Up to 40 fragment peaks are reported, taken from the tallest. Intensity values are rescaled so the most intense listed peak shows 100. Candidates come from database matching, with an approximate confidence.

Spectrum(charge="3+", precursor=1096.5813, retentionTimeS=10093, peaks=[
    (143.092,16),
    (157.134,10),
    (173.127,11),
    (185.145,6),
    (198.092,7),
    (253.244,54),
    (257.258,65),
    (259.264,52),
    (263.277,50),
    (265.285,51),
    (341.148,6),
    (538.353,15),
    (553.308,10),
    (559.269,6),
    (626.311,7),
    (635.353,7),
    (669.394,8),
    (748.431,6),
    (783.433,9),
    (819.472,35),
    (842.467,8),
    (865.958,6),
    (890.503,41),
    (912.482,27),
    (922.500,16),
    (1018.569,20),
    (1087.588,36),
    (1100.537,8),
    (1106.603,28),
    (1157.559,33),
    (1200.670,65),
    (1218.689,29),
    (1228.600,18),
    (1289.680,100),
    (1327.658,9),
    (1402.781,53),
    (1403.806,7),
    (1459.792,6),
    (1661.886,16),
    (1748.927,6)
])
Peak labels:
* 538.35 = y2
* 635.35 = b3
* 669.39 = y3
* 748.43 = b4
* 783.43 = y4
* 819.47 = b5
* 890.50 = b6
* 912.48 = y5
* 1018.57 = b7
* 1087.59 = b8-18
* 1100.54 = y7
* 1157.56 = y8
* 1200.67 = b9-18
* 1218.69 = b9
* 1228.60 = y9
* 1327.66 = y10
* 1402.78 = b11
* 1661.89 = b14
* 1748.93 = b15
Plausible peptides:
1. (tmtpro)-AVC(cam)LAAQSIAIGDSSIVVAGGMENMSK(tmtpro) (near certain)
Chemical formula: C127[13C]14H241N33[15N]4O45S3 | Calculated monoisotopic mass: 3286.7221 Da | Precursor mass error: +0.0 ppm | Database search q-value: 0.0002 | Observed mass: 3286.722 Da | Residues the ladder does not order: A1-C3, S8-I9, A10-I11, G12-S14, I16-V17, G21-M22, S26-K27

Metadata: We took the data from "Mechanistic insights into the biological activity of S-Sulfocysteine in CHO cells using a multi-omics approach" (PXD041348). The sample comes from Cricetulus griseus. Conditions of this sample: run type: fraction series; strain: CHO-K1 GS; material: cells; extract: tryptic peptides, high pH reversed-phase fraction; fraction: fraction 3. Protease used: trypsin. Instrument: timsTOF Pro.